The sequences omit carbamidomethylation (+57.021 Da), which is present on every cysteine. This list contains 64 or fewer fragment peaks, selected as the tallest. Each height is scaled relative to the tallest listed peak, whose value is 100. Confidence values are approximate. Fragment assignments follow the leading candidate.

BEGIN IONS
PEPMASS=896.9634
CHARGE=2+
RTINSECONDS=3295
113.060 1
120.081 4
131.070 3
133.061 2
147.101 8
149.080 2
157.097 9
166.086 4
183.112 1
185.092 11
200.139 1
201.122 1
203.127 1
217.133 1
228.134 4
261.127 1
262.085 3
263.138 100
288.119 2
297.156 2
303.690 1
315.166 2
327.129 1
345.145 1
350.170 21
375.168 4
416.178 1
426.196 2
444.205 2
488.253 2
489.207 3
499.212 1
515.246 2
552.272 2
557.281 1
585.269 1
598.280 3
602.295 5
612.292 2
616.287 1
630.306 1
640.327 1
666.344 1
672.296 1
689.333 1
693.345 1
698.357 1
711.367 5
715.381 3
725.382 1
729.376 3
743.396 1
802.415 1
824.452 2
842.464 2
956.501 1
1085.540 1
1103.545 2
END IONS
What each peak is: 120.081 -> immonium F; 157.097 -> b2; 166.086 -> y1; 183.112 -> int(IS-18); 185.092 -> int(SP); 200.139 -> a3; 201.122 -> int(IS); 228.134 -> b3; 261.127 -> int(M(ox)L); 262.085 -> int(NM(ox)); 263.138 -> y2; 288.119 -> int(ASE); 297.156 -> b4-18; 315.166 -> b4; 350.170 -> y3; 375.168 -> int(LNM(ox)); 426.196 -> b5-18; 444.205 -> b5; 488.253 -> int(LLNM(ox)); 515.246 -> b6; 598.280 -> b7-18; 616.287 -> b7; 711.367 -> b8-18; 729.376 -> b8; 824.452 -> b9-18; 842.464 -> b9; 956.501 -> b10; 1103.545 -> b11
Assignment: VGASEATLLNM(ox)LNISPF (secure, 99%)
Monoisotopic mass: 1791.9077 Da
Error: +2.5 ppm
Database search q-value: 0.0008
Neutral mass: 1791.912 Da
Residues whose order the peaks leave open: V1-G2, L12-I14

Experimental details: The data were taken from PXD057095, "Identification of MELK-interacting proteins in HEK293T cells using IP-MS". Derived from Homo sapiens. Experimental condition: strain: HEK293T; material: cell lysate; extract: anti-FLAG immunoprecipitate, 3×FLAG peptide eluate; time: 48 h after transfection. Digestion protease: trypsin. The measurements used Q Exactive HF as the mass spectrometer and HCD for fragmentation.